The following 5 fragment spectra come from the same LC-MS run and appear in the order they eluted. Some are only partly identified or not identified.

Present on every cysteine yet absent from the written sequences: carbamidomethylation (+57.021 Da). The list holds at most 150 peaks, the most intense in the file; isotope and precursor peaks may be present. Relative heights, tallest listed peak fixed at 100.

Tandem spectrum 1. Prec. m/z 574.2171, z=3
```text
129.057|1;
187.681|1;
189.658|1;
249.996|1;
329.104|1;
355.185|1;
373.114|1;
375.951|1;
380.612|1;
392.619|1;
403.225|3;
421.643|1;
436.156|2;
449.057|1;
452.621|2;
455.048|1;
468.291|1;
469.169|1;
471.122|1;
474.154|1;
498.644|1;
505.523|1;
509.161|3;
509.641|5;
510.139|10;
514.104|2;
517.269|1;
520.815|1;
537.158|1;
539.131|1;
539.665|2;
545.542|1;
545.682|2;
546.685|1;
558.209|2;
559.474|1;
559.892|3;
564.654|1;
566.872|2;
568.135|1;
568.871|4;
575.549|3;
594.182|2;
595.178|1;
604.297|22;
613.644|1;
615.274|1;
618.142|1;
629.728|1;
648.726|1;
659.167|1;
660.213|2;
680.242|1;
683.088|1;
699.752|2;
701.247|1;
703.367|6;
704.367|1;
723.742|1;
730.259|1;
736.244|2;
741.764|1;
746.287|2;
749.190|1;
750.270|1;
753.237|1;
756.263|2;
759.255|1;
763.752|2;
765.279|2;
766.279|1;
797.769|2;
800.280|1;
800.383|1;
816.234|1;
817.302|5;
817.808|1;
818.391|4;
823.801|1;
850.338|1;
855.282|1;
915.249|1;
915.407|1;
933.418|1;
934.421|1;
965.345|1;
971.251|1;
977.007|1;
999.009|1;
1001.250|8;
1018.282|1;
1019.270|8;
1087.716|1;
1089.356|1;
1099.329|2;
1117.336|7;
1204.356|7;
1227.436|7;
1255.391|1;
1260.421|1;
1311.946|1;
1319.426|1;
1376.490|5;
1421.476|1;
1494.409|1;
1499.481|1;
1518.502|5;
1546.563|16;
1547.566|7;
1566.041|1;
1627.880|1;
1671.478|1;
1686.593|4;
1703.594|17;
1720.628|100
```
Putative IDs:
* SSGNNQFDDVSNQAGK plus an iron(III) ion in place of three protons (+52.911 Da), site not determined | 0.40
Peak assignments:
403.225,y4
517.269,y5
604.297,y6
703.367,y7
436.156,y8(2+)
1546.563,y14
817.302,y15(2+)
850.338,b8
1018.282,b9
1117.336,b10
1204.356,b11
558.209,y10-H2O(2+)
765.279,y14-NH3(2+)
329.104,b4-NH3
1001.250,b9-NH3
1099.329,b10-H2O
1499.481,b14-H2O
1720.628,prec
704.367,y7 M+1
817.808,y15(2+) M+1
1547.566,y14 M+1

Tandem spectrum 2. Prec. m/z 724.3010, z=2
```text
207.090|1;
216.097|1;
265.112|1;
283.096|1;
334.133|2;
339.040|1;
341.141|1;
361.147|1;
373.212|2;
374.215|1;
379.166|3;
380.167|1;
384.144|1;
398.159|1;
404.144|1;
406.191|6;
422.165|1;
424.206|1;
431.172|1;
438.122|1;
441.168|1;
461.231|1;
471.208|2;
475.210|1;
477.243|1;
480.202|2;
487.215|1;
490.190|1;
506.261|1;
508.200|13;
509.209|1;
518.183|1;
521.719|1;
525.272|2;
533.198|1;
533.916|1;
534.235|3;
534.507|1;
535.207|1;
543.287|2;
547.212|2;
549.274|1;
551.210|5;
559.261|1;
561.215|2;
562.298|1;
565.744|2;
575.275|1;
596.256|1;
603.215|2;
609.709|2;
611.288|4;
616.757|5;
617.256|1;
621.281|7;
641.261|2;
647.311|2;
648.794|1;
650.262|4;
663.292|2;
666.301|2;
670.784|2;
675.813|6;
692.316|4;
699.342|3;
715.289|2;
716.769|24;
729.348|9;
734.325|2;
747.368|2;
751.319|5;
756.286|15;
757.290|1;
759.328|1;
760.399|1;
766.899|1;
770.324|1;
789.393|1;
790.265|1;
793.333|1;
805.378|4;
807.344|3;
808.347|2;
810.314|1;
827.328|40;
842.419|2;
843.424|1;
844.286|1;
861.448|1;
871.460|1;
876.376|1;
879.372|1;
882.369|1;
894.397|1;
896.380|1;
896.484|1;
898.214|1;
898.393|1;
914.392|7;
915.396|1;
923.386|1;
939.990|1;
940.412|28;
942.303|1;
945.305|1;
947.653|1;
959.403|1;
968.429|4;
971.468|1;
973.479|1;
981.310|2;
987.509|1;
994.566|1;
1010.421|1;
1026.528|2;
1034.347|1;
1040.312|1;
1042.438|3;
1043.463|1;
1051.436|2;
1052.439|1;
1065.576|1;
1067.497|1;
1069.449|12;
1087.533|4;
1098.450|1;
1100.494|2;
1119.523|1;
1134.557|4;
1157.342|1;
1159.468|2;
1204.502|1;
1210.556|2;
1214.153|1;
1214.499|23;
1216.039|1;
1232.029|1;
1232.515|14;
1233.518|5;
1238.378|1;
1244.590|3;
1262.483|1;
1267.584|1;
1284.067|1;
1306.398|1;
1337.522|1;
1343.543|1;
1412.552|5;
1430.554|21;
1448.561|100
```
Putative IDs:
* SQYEIADST(+79.97)PTR | 0.60
* SQYEIADS(+79.97)TPTR | 0.35
Peak assignments under the best match:
373.212,y3
641.261,y5
756.286,y6
827.328,y7
940.412,y8
1069.449,y9
1232.515,y10
616.757,y10(2+)
216.097,b2
379.166,b3
508.200,b4
621.281,b5
692.316,b6
807.344,b7
894.397,b8
543.287,y5-H3PO4
729.348,y7-H3PO4
810.314,y7-NH3
842.419,y8-H3PO4
923.386,y8-NH3
971.468,y9-H3PO4
1051.436,y9-H2O
1134.557,y10-H3PO4
1214.499,y10-H2O
1343.543,y11-NH3
361.147,b3-H2O
490.190,b4-H2O
876.376,b8-H2O
480.202,a4
715.289,prec-H2O(2+)
406.191,YEI internal
374.215,y3 M+1
380.167,b3 M+1
617.256,y10(2+) M+1
757.290,y6 M+1
808.347,b7 M+1
843.424,y8-H3PO4 M+1
1052.439,y9-H2O M+1
1233.518,y10 M+1

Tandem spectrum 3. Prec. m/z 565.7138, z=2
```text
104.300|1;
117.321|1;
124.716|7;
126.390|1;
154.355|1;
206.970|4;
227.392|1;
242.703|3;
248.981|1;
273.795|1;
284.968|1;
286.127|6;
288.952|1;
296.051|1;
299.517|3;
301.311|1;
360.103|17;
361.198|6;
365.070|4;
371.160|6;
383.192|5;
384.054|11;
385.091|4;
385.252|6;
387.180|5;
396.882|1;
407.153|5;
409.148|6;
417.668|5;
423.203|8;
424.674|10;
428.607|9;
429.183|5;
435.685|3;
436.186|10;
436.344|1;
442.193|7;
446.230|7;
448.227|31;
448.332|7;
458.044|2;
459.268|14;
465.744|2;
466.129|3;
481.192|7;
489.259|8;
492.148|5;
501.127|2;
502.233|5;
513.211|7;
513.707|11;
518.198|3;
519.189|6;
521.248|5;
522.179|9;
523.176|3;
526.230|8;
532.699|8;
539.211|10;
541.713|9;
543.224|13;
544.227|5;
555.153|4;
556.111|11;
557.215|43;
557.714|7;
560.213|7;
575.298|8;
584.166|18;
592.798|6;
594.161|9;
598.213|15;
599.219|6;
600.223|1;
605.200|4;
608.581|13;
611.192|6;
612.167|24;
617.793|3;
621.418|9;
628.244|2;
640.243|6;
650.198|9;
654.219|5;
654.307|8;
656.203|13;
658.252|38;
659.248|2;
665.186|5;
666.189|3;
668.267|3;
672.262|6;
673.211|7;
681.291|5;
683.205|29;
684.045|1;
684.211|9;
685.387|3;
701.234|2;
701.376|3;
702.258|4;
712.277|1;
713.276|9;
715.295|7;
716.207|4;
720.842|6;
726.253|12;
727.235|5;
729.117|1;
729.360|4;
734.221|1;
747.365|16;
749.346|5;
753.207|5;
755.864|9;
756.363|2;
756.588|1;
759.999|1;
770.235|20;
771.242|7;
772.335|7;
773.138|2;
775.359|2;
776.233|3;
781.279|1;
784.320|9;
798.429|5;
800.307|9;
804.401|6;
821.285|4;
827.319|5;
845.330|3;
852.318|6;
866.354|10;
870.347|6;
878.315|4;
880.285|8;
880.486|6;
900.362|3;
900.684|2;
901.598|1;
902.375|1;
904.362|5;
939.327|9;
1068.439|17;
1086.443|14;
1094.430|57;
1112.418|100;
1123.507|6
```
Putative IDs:
* DDELDASWR and an aluminium ion in place of three protons (+23.958 Da), position not fixed by the fragments | 0.90
Peak assignments:
361.198,y2
448.227,y3
658.252,y5
900.362,y7
360.103,b3
612.167,b5
683.205,b6
770.235,b7
502.233,y4-NH3
640.243,y5-H2O
594.161,b5-H2O
665.186,b6-H2O
666.189,b6-H2O M+1
684.211,b6 M+1
771.242,b7 M+1

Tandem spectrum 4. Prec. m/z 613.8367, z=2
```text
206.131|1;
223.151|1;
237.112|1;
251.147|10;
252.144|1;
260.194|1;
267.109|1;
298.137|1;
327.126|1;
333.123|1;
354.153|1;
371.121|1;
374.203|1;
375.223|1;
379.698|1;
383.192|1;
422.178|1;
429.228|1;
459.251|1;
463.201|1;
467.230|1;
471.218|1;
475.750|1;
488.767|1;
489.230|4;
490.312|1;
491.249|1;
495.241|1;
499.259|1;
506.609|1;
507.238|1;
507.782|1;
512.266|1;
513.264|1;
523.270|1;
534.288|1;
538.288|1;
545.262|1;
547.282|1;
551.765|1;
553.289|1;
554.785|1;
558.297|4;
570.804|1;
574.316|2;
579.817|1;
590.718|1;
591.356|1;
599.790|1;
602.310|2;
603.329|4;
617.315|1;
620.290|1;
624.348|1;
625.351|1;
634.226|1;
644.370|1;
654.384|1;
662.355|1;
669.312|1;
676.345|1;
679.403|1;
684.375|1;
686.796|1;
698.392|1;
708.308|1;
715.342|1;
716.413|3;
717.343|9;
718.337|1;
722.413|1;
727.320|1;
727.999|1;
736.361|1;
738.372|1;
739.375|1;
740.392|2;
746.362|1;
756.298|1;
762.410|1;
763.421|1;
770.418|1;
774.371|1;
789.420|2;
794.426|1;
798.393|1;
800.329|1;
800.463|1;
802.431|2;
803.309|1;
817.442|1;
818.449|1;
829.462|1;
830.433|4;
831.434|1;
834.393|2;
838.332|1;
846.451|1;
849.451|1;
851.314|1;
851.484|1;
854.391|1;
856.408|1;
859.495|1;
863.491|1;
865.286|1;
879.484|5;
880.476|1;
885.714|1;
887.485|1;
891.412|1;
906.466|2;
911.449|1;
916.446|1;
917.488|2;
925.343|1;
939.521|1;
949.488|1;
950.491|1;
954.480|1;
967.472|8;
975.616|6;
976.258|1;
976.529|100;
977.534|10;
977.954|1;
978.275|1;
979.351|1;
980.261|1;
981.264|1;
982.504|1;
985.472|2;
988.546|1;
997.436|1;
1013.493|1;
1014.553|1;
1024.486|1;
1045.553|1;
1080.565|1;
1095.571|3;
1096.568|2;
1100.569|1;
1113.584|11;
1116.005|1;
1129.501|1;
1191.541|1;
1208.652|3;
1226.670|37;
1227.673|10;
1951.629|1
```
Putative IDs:
* IHPYLDIDLK | 0.99
Chemical formula: C58H91N13O16
Peak assignments:
260.194,y2
375.223,y3
603.329,y5
716.413,y6
879.484,y7
976.529,y8
488.767,y8(2+)
1113.584,y9
251.147,b2
624.348,b5
967.472,b8
1080.565,b9
698.392,y6-H2O
1095.571,y9-H2O
223.151,a2
1226.670,prec
374.203,PYL internal
489.230,PYLD internal
602.310,PYLDI internal
717.343,PYLDID internal
625.351,b5 M+1
977.534,y8 M+1
1096.568,y9-H2O M+1
1227.673,prec M+1

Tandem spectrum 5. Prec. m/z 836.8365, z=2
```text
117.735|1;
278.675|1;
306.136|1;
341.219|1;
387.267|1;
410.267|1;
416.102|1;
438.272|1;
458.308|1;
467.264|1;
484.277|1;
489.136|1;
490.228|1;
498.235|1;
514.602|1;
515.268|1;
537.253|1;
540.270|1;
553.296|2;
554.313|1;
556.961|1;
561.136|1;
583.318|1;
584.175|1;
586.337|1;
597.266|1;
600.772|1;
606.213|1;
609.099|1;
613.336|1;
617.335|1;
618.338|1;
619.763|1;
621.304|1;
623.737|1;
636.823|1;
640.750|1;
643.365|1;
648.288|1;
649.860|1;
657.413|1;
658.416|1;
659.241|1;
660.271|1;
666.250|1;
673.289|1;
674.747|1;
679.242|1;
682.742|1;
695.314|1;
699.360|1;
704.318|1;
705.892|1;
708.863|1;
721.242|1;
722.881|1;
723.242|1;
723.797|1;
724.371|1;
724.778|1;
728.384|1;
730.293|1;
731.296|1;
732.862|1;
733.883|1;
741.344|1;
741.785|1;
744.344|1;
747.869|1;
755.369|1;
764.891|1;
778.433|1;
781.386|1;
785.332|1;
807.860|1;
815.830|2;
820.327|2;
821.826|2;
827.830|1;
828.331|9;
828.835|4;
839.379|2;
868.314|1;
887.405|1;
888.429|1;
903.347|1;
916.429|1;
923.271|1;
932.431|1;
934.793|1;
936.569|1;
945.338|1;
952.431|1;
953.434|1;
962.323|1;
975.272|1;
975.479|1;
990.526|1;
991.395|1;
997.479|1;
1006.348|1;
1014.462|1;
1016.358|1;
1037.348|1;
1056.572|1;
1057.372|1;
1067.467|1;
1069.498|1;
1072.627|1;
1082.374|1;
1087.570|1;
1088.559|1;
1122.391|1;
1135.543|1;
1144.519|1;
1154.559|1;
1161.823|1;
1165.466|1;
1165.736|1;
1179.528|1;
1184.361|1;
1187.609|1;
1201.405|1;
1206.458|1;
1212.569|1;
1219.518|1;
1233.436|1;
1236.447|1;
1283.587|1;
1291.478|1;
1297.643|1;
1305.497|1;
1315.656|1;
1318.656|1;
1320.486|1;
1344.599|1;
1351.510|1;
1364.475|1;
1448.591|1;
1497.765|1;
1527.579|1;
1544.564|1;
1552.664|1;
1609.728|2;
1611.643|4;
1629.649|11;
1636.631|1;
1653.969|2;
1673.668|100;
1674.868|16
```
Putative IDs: unknown

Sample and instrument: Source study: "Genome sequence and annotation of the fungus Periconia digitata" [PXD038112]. Origin (species): Periconia digitata. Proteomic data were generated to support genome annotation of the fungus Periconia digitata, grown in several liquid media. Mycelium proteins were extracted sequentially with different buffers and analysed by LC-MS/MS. Conditions of this sample: strain: Y3 (CNCM I-4278); material: mycelium. Peptides were produced with trypsin as the protease. Source instrument: timsTOF Pro.